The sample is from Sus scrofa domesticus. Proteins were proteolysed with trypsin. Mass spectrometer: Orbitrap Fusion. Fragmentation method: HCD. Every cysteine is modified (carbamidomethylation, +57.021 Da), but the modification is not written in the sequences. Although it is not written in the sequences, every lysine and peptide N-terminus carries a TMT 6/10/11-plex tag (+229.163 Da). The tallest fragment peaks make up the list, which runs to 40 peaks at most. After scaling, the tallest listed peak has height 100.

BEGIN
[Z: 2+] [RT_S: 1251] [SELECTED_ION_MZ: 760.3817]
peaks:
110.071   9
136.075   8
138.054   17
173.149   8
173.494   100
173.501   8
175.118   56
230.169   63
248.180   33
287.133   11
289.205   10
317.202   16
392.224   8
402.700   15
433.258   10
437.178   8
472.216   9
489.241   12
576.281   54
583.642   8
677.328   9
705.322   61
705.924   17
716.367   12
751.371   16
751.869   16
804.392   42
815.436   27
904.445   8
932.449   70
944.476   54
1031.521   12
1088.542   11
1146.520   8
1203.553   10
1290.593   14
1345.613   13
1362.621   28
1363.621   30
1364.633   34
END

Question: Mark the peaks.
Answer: 175.118 (y(1)) | 489.241 (y(4)) | 716.367 (y(6)) | 815.436 (y(7)) | 944.476 (y(8)) | 1203.553 (y(11)) | 317.202 (b(1)) | 576.281 (b(4)) | 705.322 (b(5)) | 804.392 (b(6)) | 932.449 (b(7)) | 1031.521 (b(8)) | 1088.542 (b(9)) | 287.133 (y(2)-NH3) | 472.216 (y(4)-NH3) | 289.205 (a(1)) | 433.258 (a(3)) | 677.328 (a(5)) | 751.371 (precursor-H2O(2+)) | 751.869 (precursor-NH3(2+)) | 230.169 (intact tag)

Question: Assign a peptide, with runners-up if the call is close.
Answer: SGSDEVQVGQER (confidence 99%)